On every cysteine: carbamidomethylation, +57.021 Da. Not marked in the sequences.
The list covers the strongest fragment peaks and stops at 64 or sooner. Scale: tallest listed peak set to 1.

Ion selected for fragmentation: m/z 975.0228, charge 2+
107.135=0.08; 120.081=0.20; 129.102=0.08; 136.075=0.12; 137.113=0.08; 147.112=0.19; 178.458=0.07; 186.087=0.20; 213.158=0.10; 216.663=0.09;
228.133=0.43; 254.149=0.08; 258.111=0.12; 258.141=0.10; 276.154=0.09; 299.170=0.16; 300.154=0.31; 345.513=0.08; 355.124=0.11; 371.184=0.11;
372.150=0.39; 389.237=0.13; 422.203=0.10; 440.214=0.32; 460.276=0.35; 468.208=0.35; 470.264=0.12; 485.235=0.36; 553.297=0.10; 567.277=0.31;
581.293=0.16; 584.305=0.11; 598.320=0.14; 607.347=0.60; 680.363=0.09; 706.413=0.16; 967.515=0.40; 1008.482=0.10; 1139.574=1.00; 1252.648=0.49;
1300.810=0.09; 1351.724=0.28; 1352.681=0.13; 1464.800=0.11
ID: LNAGEIVIGDGGFVFALEK (99%)
Modifications: none | Calculated monoisotopic mass: 1948.0306 Da | Matched intensity: 75% | Bonds covered: 13 of 18 | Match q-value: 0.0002 | Protein match: Betaine--homocysteine S-methyltransferase 1 (BHMT, Q93088) | Protein's organism: Homo sapiens | Observed mass: 1948.031 Da | Order taken from the database: L1-N2, G4-E5, G9-D10, G11-F13
Peaks accounted for:
107.135=0.08 ?; 120.081=0.20 imm F; 129.102=0.08 y1-H2O; 136.075=0.12 ?; 137.113=0.08 ?; 147.112=0.19 y1; 178.458=0.07 ?; 186.087=0.20 int NA; 213.158=0.10 int IV; 216.663=0.09 ?;
228.133=0.43 b2; 254.149=0.08 ?; 258.111=0.12 ?; 258.141=0.10 y2-H2O; 276.154=0.09 y2; 299.170=0.16 b3; 300.154=0.31 int GEI; 345.513=0.08 ?; 355.124=0.11 ?; 371.184=0.11 ?;
372.150=0.39 int NAGE; 389.237=0.13 y3; 422.203=0.10 ?; 440.214=0.32 ?; 460.276=0.35 y4; 468.208=0.35 b5-NH3; 470.264=0.12 ?; 485.235=0.36 b5; 553.297=0.10 ?; 567.277=0.31 ?;
581.293=0.16 b6-NH3; 584.305=0.11 ?; 598.320=0.14 b6; 607.347=0.60 y5; 680.363=0.09 b7-NH3; 706.413=0.16 y6; 967.515=0.40 y9; 1008.482=0.10 ?; 1139.574=1.00 y11; 1252.648=0.49 y12;
1300.810=0.09 ?; 1351.724=0.28 y13; 1352.681=0.13 ?; 1464.800=0.11 y14

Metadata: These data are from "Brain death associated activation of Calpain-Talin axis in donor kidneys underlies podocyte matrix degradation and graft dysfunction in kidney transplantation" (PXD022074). The material is from Homo sapiens. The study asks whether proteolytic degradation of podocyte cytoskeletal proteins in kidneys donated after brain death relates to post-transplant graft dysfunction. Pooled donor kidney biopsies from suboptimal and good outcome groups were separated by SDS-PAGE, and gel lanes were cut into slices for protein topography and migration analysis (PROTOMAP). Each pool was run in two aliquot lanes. The proteins had been digested by trypsin. These spectra were measured on Q Exactive HF.